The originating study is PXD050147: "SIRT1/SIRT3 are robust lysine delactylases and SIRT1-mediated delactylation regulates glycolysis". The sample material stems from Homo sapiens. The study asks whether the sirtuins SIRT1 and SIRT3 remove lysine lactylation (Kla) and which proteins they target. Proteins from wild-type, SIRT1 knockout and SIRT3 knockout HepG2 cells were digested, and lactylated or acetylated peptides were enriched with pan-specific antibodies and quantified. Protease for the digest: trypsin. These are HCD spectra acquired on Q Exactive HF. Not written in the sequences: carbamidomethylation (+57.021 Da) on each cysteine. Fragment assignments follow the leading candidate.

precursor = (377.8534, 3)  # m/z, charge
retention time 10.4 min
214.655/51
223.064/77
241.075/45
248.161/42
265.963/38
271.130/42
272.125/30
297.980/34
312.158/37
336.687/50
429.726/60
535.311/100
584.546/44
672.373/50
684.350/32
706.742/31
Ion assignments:
248.161  y2
336.687  y5²⁺
429.726  y6²⁺
535.311  y4
672.373  y5
Ranking:
  ASDWHSK[+72.0211]TK | 0.85
Chemical formula: C49H74N14O17; Explained intensity: 40%; Cleavages seen: 4 of 8; Observed mass: 1130.538 Da